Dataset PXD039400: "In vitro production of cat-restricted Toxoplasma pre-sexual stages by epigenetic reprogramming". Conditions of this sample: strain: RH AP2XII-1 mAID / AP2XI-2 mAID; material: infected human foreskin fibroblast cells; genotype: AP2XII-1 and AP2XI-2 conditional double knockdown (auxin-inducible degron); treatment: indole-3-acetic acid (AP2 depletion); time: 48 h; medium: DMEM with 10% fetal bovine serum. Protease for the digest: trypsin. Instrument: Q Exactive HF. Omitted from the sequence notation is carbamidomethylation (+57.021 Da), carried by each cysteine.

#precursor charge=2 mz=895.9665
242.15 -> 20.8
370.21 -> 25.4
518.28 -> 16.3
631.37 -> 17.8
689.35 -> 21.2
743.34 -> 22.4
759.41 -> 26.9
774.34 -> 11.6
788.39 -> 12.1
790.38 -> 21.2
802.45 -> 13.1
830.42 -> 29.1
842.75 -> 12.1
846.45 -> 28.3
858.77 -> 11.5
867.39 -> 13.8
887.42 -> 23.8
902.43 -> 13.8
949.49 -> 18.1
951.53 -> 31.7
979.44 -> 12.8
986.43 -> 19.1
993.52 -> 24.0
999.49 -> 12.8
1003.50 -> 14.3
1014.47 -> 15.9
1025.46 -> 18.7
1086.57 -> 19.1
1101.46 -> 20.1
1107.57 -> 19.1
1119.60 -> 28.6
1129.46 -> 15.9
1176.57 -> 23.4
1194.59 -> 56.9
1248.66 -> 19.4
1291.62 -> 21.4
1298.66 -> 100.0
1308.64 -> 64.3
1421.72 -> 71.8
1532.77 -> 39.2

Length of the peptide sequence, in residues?
Its length is 15 residues.

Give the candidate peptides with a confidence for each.
IQQLNSNFSQLLEEK (99%)

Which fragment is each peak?
242.15 b2; 370.21 b3; 518.28 y4; 631.37 y5; 830.42 y14-H2O^2; 846.45 y7; 993.52 y8; 1107.57 y9; 1194.59 y10; 1291.62 y11-NH3; 1308.64 y11; 1421.72 y12; 1532.77 y13-NH3